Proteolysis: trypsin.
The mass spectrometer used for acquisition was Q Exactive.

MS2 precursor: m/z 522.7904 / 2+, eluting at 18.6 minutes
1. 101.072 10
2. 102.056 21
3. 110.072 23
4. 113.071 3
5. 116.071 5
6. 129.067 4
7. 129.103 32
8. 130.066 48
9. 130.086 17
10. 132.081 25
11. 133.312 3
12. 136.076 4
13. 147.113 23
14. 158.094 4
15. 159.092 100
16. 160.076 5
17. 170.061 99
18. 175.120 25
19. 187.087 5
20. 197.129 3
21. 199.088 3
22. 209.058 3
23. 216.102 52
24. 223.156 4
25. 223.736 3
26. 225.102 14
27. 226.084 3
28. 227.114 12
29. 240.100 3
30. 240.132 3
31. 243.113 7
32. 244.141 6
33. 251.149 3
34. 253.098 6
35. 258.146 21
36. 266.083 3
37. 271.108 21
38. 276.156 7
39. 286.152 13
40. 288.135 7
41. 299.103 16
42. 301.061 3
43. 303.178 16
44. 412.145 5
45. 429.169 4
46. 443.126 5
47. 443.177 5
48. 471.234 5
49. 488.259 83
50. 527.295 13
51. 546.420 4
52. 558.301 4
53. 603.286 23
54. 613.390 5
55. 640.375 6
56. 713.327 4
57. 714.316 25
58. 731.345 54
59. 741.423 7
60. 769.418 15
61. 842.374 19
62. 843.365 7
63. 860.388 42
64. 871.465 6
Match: SRPVSIEEK [90%]
Calculated monoisotopic mass: 1043.5611 Da; Precursor error: +4.9 ppm; Share of listed intensity explained: 18%; Observed mass: 1043.566 Da; Order taken from the database: S1-R2, P3-S5
Fragment annotation:
- 102.056: imm E
- 129.103: y1-H2O
- 130.086: y1-NH3
- 147.113: y1
- 227.114: b2-NH3
- 244.141: b2
- 258.146: y2-H2O
- 276.156: y2
- 527.295: b5
- 640.375: b6
- 741.423: a7
- 769.418: b7
Further peaks fit a co-eluting peptide: WEQDGQQR, charge 2, m/z 523.74; its peaks: y1 175.120, y2 303.178, y4 488.259, y5 603.286, y6 731.345, y7 860.388